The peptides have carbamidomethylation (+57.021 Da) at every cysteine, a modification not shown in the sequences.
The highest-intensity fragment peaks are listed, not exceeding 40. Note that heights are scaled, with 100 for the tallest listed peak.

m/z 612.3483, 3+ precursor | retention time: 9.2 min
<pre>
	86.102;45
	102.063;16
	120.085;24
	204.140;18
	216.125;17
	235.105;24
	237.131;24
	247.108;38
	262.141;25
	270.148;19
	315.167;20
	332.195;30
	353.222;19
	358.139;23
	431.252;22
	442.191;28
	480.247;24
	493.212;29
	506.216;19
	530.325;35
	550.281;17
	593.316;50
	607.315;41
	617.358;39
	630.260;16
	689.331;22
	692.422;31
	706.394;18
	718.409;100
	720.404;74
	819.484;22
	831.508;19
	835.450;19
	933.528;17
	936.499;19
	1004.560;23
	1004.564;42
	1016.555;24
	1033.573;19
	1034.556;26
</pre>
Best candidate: VHAIEGLVNAITSVVQGK
Assignment confidence: 90%
Elemental formula: C81H139N23O25 | Calculated monoisotopic mass: 1834.0312 Da | Share of listed intensity explained: 41% | Bond coverage: 10 of 17 | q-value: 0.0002 | Observed mass: 1834.023 Da
Fragment matches: y7 at 718.41; b7 at 720.40; b6 at 607.32; y6 at 617.36; y5 at 530.33; y3 at 332.20; y10 at 1016.56; b2 at 237.13; b10 at 1004.56; b8 at 819.48; y3-NH3 at 315.17; y8 at 831.51; b9 at 933.53

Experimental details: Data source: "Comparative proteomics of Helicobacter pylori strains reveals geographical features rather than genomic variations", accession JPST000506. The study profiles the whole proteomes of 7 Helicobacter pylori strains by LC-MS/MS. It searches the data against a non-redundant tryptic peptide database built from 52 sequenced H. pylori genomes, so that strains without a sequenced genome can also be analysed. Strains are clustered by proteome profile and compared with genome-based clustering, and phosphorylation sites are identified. Digest: trypsin.